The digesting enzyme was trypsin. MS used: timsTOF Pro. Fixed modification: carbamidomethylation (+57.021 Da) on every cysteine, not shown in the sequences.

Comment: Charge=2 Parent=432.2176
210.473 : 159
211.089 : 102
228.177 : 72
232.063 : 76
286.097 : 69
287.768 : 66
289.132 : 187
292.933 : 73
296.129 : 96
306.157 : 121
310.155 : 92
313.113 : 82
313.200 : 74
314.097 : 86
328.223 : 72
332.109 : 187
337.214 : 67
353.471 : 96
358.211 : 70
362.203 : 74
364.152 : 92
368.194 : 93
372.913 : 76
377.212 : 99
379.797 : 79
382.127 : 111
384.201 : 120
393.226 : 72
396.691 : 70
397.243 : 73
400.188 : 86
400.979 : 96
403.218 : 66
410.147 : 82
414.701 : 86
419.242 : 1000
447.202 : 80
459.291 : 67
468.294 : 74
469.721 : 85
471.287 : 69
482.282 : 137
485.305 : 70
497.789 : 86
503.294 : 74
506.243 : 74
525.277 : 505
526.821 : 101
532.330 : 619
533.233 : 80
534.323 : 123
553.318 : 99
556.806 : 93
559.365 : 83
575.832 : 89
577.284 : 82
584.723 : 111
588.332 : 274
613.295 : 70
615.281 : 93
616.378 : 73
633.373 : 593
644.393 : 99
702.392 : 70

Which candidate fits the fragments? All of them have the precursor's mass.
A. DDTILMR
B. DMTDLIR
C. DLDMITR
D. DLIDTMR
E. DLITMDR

DDTILMR (A). Matching the b and y ions to the spectrum gives 5 for A, 0 for B, 0 for C, 1 for D and 0 for E.

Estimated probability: 98%
Fragment annotation: y2 at 306.157, y3 at 419.242, y4 at 532.330, y5 at 633.373, b3 at 332.109, y2-17 at 289.132, b3-18 at 314.097, int TIL at 328.223